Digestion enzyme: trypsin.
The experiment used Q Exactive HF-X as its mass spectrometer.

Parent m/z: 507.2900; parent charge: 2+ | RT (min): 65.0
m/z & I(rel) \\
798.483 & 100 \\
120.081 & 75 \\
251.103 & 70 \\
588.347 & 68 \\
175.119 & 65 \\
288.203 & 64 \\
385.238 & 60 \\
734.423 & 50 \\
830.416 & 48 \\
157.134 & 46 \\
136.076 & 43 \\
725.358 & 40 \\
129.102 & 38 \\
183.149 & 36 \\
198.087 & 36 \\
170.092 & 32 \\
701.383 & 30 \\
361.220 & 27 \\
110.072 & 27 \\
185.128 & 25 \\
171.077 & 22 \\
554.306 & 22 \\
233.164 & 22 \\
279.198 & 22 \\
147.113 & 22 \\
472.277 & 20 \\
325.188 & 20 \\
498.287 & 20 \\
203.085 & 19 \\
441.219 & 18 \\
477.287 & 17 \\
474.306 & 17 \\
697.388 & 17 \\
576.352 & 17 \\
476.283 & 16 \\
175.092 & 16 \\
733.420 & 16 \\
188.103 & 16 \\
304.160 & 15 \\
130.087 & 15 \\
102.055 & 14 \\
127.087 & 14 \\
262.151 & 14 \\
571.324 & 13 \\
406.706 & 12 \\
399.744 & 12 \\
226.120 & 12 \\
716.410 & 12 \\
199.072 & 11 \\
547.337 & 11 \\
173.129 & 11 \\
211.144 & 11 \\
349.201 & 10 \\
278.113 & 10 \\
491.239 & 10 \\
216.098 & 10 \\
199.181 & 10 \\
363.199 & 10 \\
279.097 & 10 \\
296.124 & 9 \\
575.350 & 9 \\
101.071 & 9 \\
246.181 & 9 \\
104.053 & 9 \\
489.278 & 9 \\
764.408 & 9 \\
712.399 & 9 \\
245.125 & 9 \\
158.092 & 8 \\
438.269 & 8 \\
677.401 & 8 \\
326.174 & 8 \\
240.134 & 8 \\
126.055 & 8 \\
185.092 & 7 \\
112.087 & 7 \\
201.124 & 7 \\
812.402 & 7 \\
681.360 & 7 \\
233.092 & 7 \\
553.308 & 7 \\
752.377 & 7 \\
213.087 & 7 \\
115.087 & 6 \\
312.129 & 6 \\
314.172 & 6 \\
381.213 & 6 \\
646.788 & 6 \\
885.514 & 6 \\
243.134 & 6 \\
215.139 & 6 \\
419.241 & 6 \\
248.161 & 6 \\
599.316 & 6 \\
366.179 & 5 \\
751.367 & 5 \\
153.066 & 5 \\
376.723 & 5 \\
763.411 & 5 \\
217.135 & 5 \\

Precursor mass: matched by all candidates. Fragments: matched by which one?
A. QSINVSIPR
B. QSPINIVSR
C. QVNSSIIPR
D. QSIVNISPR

B, peptide QSPINIVSR. b and y ions matched in the spectrum: 5 for A, 9 for B, 2 for C and 5 for D.

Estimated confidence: 0.99
Marked peaks: a1 at 101.071; imm R-NH3 at 112.087; y1-NH3 at 158.092; y1 at 175.119; a2 at 188.103; b2-H2O at 198.087; b2-NH3 at 199.072; b2 at 216.098; y2-NH3 at 245.125; y2 at 262.151; b3-NH3 at 296.124; PIN internal at 325.188; y3 at 361.220; y7²⁺ at 399.744; PINI internal at 438.269; y4 at 474.306; prec-H2O²⁺ at 498.287; y5-NH3 at 571.324; y5 at 588.347; b7-H2O at 734.423; y7 at 798.483; y8 at 885.514
Likely also present: DYGTVISTR/2 at m/z 506.26, with b2 at 279.097; y3 at 363.199; y4 at 476.283; y5 at 575.350; y7 at 733.420